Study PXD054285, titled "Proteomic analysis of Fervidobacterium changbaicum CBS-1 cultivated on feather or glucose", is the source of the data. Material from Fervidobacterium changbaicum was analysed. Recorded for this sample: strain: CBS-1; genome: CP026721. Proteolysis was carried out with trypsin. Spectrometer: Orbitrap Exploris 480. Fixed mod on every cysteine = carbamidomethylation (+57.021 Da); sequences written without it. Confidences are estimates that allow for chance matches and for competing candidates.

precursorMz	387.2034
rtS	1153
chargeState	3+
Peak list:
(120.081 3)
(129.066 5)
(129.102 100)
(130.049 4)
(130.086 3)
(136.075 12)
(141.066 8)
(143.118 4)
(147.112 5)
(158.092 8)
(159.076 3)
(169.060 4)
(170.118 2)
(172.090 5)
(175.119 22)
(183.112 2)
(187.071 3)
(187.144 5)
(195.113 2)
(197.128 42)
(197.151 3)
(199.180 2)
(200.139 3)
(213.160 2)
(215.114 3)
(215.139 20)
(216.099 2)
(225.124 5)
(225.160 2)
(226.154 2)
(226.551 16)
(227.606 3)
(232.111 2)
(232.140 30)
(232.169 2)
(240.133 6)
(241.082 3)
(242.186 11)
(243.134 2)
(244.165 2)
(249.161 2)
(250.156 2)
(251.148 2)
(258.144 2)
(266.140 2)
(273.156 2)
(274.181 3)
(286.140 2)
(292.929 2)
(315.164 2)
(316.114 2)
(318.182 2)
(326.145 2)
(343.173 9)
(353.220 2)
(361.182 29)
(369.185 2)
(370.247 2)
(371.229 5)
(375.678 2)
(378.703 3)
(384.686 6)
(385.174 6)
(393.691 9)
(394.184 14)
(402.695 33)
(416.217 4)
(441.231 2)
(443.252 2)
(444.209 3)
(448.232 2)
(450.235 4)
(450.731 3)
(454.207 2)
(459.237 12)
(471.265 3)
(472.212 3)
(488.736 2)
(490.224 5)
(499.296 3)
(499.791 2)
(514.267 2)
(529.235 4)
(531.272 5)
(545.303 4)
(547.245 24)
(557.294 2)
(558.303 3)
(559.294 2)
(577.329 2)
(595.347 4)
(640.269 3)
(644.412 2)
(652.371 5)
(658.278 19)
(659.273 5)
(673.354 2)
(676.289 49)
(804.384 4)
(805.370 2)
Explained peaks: 158.092 is y1-NH3, 159.076 is int EG-CO, 169.060 is int EG-H2O, 172.090 is y3-H2O 2+, 175.119 is y1, 187.071 is int EG, 215.114 is y2-NH3, 215.139 is a2, 225.124 is b2-H2O, 232.140 is y2, 240.133 is int KE-H2O, 242.186 is int LK, 243.134 is b2, 258.144 is int KE, 315.164 is int KEG, 316.114 is int EGE, 343.173 is y3-H2O, 353.220 is int LKE-H2O, 361.182 is y3, 371.229 is int LKE, 393.691 is y7-H2O 2+, 394.184 is y7-NH3 2+, 402.695 is y7 2+, 444.209 is int KEGE, 450.235 is y8-H2O 2+, 459.237 is y8 2+, 472.212 is y4-H2O, 490.224 is y4, 529.235 is y5-H2O, 547.245 is y5, 595.347 is b5-H2O, 652.371 is b6-H2O, 658.278 is y6-H2O, 676.289 is y6, 804.384 is y7
Shortlist:
1) ELLKEGEEGR | confident
Modified residues: none; Molecular formula: C48H82N14O19; Theoretical neutral mass: 1158.5881 Da; Explained intensity: 52%; Cleavages seen: 8 of 9; From protein: Protein translocase subunit SecY (secY, A0ABX5QRV1); Organism: Fervidobacterium changbaicum; Neutral mass: 1158.588 Da; Residues whose order the peaks leave open: E1-L2